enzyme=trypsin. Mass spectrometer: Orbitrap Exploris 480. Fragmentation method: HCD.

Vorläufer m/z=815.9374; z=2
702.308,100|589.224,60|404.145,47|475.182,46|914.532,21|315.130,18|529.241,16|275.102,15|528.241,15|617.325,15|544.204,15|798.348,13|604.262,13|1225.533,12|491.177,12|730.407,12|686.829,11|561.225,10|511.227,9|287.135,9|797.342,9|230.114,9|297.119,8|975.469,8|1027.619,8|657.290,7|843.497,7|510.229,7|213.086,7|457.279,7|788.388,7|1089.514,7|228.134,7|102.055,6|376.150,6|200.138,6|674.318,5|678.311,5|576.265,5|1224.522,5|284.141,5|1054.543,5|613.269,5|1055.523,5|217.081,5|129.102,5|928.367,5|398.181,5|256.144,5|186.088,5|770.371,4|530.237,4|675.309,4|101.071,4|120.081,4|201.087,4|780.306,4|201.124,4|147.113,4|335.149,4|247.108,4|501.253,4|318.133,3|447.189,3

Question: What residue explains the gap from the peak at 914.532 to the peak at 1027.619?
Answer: For a gap of 113.087, the match is leucine or isoleucine (L/I), with residue mass 113.084.

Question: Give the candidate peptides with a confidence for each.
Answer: PDYDLIAILGPTASGK, probability 0.99

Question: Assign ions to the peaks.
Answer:
mz,ion
129.102,y1-H2O+
147.113,y1+
213.086,b2+
376.150,b3+
491.177,b4+
576.265,a5+
604.262,b5+
617.325,y7+
730.407,y8+
770.371,b7-H2O+
788.388,b7+
843.497,y9+
914.532,y10+
1027.619,y11+

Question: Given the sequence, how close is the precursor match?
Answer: Using the theoretical m/z of 815.9380, one obtains an error of -0.7 ppm.

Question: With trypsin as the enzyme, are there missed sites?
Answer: No site was missed.